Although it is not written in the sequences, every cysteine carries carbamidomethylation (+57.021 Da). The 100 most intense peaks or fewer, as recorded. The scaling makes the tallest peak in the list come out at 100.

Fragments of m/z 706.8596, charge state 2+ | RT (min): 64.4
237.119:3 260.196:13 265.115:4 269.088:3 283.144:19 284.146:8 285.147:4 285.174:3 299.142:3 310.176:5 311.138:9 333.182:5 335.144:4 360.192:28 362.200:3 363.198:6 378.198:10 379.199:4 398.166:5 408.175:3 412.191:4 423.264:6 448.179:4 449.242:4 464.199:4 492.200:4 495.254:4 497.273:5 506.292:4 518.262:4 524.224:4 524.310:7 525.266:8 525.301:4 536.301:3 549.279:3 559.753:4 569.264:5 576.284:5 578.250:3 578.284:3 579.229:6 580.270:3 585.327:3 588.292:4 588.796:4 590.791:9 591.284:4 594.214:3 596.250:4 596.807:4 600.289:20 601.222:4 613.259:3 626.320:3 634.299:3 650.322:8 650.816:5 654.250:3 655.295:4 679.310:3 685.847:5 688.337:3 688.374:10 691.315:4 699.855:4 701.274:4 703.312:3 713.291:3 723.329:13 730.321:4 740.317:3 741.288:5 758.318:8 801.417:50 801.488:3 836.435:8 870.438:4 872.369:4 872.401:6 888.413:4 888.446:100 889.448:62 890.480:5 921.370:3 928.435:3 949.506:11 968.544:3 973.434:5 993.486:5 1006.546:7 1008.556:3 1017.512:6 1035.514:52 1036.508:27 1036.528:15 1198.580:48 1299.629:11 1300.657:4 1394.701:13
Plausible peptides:
1. LTYFSNYTYLK (99%)
Molecular formula: C69H97N13O19; Calculated monoisotopic mass: 1411.7024 Da; Precursor error: +1.6 ppm; Share of listed intensity explained: 60%; Cleavages seen: 8 of 10; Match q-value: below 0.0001; Protein match: Iron complex outermembrane recepter protein (SAMN05444388_103414, A0A1M5LCE9); Location: 238-248; Organism: Flavobacterium johnsoniae; Observed mass: 1411.705 Da; Stretches of unproven order: N6-Y7, L10-K11
Annotated peaks: 260.196 is y2; 283.144 is int(YF-28); 284.146 is int(YF-28) isotope; 311.138 is int(YF); 360.192 is b3-18; 378.198 is b3; 379.199 is b3 isotope; 412.191 is int(TYF); 423.264 is y3; 497.273 is a4; 506.292 is y4-18; 518.262 is y8^2; 524.310 is y4; 525.266 is b4; 590.791 is y9-18^2; 591.284 is y9-17^2; 650.322 is y10^2; 801.417 is y6; 870.438 is y7-18; 872.369 is b7-17; 888.446 is y7; 889.448 is y7 isotope; 973.434 is b8-17; 1017.512 is y8-18; 1035.514 is y8; 1036.508 is y8 isotope; 1198.580 is y9; 1299.629 is y10

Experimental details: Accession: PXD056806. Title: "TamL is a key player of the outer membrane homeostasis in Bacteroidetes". Sample: Flavobacterium johnsoniae. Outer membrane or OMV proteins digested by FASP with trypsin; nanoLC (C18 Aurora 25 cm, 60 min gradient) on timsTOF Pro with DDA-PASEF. The sample: medium: CYE medium. Enzyme: trypsin. Mass spectrometer used: timsTOF Pro.